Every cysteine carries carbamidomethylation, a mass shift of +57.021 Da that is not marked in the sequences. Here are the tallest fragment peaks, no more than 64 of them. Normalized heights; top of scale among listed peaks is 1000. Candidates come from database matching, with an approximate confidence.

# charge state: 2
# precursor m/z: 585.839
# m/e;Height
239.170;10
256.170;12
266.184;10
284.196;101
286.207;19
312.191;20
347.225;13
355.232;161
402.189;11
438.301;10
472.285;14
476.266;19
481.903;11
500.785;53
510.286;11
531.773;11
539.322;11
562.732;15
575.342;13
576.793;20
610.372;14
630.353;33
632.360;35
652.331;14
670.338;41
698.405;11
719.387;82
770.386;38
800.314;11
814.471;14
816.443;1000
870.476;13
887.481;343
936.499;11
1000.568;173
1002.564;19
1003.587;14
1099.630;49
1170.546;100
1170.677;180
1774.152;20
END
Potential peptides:
  AVIAPSGVEK[+72.0211]K, 0.85
  AVIAPSGVEKK[+72.0211], 0.05
Too few site-determining ions to place the modification firmly.
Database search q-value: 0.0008; Organism: Mus musculus; Precursor neutral mass: 1169.663 Da; Order not fixed by the main ion series: K10-K11
Assigned peaks, taking the likeliest candidate: y2+ (347.23), y3+ (476.27), y4+ (575.34), y5+ (632.36), y6+ (719.39), y7+ (816.44), y8+ (887.48), y9+ (1000.57), y9++ (500.79), y10+ (1099.63), b3+ (284.20), b4+ (355.23), b6+ (539.32), b3-H2O+ (266.18), internal PSGVEK[+72.0211] (670.34)

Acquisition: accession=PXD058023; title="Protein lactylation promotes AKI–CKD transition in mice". Source species: Mus musculus. Enzymatic digestion was performed using trypsin. Measured on timsTOF Pro. Fragments with a clear isotope pattern were recalculated as singly charged ions.